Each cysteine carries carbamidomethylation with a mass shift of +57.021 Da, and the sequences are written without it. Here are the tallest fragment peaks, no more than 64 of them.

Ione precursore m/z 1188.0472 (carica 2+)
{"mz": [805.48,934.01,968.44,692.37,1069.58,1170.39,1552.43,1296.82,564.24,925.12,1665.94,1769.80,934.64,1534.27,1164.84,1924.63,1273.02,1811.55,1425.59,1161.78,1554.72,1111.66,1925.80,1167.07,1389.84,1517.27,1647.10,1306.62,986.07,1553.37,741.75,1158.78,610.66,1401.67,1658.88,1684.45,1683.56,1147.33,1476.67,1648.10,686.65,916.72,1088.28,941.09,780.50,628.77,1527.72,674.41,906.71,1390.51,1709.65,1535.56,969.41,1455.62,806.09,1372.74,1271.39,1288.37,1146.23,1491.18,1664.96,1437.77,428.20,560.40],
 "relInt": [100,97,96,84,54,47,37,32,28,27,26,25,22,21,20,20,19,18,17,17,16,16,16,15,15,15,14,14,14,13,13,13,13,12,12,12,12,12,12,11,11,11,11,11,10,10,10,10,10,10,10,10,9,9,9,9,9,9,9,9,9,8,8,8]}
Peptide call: [Acetyl]-GFFDPNTEENLTYLQLM[Oxidation]ER
Confidence in the match: 80%
Neutral mass: 2374.080 Da
Peak annotations: y6 (805.48), y15(2+) (934.01), y7 (968.44), y5 (692.37), y8 (1069.58), y10 (1296.82), y4 (564.24), y14 (1769.80), y11 (1425.59), y12 (1554.72), b11 (1306.62), b14+i (1684.45), b14 (1683.56), b12-NH3 (1390.51), y7+i (969.41), b11-H2O (1288.37)

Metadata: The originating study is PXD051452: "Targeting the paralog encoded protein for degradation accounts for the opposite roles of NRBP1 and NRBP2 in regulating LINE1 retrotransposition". The sample under study is from Homo sapiens. Recorded for this sample: strain: MCF-7; material: cells; extract: immunoprecipitate, in-gel trypsin digest. Digested with trypsin. Low-resolution MS/MS; allow 0.5 m/z on fragment masses.